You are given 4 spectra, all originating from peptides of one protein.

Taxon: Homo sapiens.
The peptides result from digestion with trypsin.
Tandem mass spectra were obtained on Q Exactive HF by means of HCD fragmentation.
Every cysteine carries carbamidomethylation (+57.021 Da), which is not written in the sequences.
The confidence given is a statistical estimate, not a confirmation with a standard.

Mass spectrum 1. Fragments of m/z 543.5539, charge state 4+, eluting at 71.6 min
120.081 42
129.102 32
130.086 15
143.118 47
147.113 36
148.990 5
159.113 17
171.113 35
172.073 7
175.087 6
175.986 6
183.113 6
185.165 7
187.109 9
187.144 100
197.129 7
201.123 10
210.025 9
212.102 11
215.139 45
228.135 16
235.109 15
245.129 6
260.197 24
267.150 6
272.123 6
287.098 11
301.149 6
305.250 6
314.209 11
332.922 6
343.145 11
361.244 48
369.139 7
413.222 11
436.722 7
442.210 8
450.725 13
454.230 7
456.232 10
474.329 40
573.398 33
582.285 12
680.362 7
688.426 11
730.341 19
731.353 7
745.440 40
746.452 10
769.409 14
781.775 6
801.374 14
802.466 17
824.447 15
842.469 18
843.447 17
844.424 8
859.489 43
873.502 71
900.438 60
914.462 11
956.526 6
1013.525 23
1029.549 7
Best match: VAGMAKPNMIISVNGDVITIK (prob. 99%)
Assigned peaks:
120.081 42 n/a
129.102 32 y1-H2O
130.086 15 y1-NH3
143.118 47 a2
147.113 36 y1
148.990 5 n/a
159.113 17 internal-SV-CO
171.113 35 b2
172.073 7 internal-NG
175.087 6 n/a
175.986 6 n/a
183.113 6 internal-IS-H2O
185.165 7 n/a
187.109 9 internal-SV
187.144 100 internal-IT-CO
197.129 7 internal-IT-H2O
201.123 10 internal-IS
210.025 9 n/a
212.102 11 internal-PN
215.139 45 internal-IT
228.135 16 b3
235.109 15 n/a
245.129 6 n/a
260.197 24 y2
267.150 6 n/a
272.123 6 internal-GDV
287.098 11 internal-NGD
301.149 6 internal-SVN
305.250 6 n/a
314.209 11 internal-IIS
332.922 6 n/a
343.145 11 internal-PNM
361.244 48 y3
369.139 7 n/a
413.222 11 n/a
436.722 7 n/a
442.210 8 b9-NH3++
450.725 13 b9++
454.230 7 n/a
456.232 10 n/a
474.329 40 y4
573.398 33 y5
582.285 12 n/a
680.362 7 n/a
688.426 11 y6
730.341 19 n/a
731.353 7 n/a
745.440 40 y7
746.452 10 n/a
769.409 14 b8
781.775 6 n/a
801.374 14 n/a
802.466 17 n/a
824.447 15 n/a
842.469 18 y8-NH3
843.447 17 n/a
844.424 8 n/a
859.489 43 y8
873.502 71 n/a
900.438 60 b9
914.462 11 n/a
956.526 6 n/a
1013.525 23 b10
1029.549 7 n/a

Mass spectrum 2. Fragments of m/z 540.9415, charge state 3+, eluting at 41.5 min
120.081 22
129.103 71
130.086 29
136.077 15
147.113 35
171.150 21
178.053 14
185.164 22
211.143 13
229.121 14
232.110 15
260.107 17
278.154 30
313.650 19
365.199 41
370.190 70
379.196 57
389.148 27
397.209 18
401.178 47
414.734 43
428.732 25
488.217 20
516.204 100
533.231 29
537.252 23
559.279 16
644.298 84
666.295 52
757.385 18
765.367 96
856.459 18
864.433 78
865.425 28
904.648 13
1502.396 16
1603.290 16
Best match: REDDKLVVECVMK (prob. 99%)
Assigned peaks:
120.081 22 n/a
129.103 71 y1-H2O
130.086 29 y1-NH3
136.077 15 n/a
147.113 35 y1
171.150 21 n/a
178.053 14 n/a
185.164 22 n/a
211.143 13 n/a
229.121 14 internal-VE
232.110 15 internal-CV-CO
260.107 17 internal-CV
278.154 30 y2
313.650 19 b5-H2O++
365.199 41 n/a
370.190 70 b6-H2O++
379.196 57 b6++
389.148 27 internal-VEC
397.209 18 n/a
401.178 47 b3
414.734 43 n/a
428.732 25 b7++
488.217 20 internal-VVEC
516.204 100 b4
533.231 29 n/a
537.252 23 y4
559.279 16 n/a
644.298 84 b5
666.295 52 y5
757.385 18 b6
765.367 96 y6
856.459 18 b7
864.433 78 y7
865.425 28 n/a
904.648 13 n/a
1502.396 16 n/a
1603.290 16 n/a

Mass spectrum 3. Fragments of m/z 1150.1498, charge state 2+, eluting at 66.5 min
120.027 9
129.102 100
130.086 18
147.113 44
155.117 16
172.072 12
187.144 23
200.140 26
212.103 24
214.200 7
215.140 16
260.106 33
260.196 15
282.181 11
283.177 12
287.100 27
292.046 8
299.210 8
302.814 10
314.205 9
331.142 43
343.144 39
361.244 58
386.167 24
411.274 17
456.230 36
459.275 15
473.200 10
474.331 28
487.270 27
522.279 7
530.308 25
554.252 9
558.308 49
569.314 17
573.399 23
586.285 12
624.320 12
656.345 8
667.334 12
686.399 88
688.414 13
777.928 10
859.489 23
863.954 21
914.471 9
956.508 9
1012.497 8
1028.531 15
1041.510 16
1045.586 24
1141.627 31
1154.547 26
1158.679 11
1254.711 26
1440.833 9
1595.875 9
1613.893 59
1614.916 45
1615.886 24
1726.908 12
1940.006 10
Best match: KVAGMAKPNMIISVNGDVITIK (prob. 99%)
Assigned peaks:
120.027 9 n/a
129.102 100 y1-H2O
130.086 18 y1-NH3
147.113 44 y1
155.117 16 n/a
172.072 12 internal-NG
187.144 23 internal-IT-CO
200.140 26 internal-AK
212.103 24 internal-PN
214.200 7 n/a
215.140 16 internal-IT
260.106 33 internal-AGM
260.196 15 y2
282.181 11 b3-NH3
283.177 12 n/a
287.100 27 internal-NGD
292.046 8 n/a
299.210 8 b3
302.814 10 n/a
314.205 9 internal-IIS
331.142 43 internal-AGMA
343.144 39 internal-PNM
361.244 58 y3
386.167 24 internal-VNGD
411.274 17 n/a
456.230 36 internal-PNMI
459.275 15 a5
473.200 10 n/a
474.331 28 y4
487.270 27 b5
522.279 7 n/a
530.308 25 n/a
554.252 9 n/a
558.308 49 b6
569.314 17 internal-PNMII
573.399 23 y5
586.285 12 n/a
624.320 12 n/a
656.345 8 internal-PNMIIS
667.334 12 n/a
686.399 88 b7
688.414 13 y6
777.928 10 b15++
859.489 23 y8
863.954 21 b17++
914.471 9 n/a
956.508 9 n/a
1012.497 8 n/a
1028.531 15 b10
1041.510 16 n/a
1045.586 24 y10
1141.627 31 b11
1154.547 26 n/a
1158.679 11 y11
1254.711 26 b12
1440.833 9 b14
1595.875 9 y15-H2O
1613.893 59 y15
1614.916 45 n/a
1615.886 24 n/a
1726.908 12 b17
1940.006 10 n/a

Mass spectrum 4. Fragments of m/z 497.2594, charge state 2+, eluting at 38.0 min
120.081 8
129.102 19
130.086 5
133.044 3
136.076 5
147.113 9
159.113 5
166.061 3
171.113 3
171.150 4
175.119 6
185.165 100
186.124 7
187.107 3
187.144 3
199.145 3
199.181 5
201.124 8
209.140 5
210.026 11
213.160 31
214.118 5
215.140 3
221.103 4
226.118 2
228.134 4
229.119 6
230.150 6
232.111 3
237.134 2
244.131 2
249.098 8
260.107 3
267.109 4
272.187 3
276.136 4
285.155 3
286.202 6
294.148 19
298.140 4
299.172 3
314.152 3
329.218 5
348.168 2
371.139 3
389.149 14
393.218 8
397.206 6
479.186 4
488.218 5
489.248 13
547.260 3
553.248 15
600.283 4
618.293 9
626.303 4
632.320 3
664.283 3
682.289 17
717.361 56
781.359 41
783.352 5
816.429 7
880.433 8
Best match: LVVECVM[+15.9949]K (prob. 99%)
Assigned peaks:
120.081 8 n/a
129.102 19 y1-H2O
130.086 5 y1-NH3
133.044 3 immonium C(cam)
136.076 5 n/a
147.113 9 y1
159.113 5 n/a
166.061 3 n/a
171.113 3 n/a
171.150 4 internal-VV-CO
175.119 6 n/a
185.165 100 a2
186.124 7 n/a
187.107 3 n/a
187.144 3 n/a
199.145 3 internal-VV
199.181 5 n/a
201.124 8 internal-VE-CO
209.140 5 n/a
210.026 11 n/a
213.160 31 b2
214.118 5 n/a
215.140 3 n/a
221.103 4 n/a
226.118 2 n/a
228.134 4 n/a
229.119 6 internal-VE
230.150 6 y2-CH4SO
232.111 3 internal-CV-CO
237.134 2 n/a
244.131 2 n/a
249.098 8 n/a
260.107 3 internal-CV
267.109 4 n/a
272.187 3 n/a
276.136 4 y2-H2O
285.155 3 n/a
286.202 6 n/a
294.148 19 y2
298.140 4 n/a
299.172 3 n/a
314.152 3 n/a
329.218 5 y3-CH4SO
348.168 2 n/a
371.139 3 internal-VEC-H2O
389.149 14 internal-VEC
393.218 8 y3
397.206 6 n/a
479.186 4 n/a
488.218 5 internal-VVEC
489.248 13 y4-CH4SO
547.260 3 n/a
553.248 15 y4
600.283 4 n/a
618.293 9 y5-CH4SO
626.303 4 n/a
632.320 3 n/a
664.283 3 y5-H2O
682.289 17 y5
717.361 56 y6-CH4SO
781.359 41 y6
783.352 5 n/a
816.429 7 y7-CH4SO
880.433 8 y7

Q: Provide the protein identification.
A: Fatty acid-binding protein, adipocyte (FABP4, P15090).

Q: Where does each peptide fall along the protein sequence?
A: KVAGMAKPNMIISVNGDVITIK (32-53), VAGMAKPNMIISVNGDVITIK (33-53), REDDKLVVECVMK (109-121), LVVECVMK (114-121).

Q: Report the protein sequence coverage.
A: The peptides cover 35 of the 132 residues, i.e. 27%.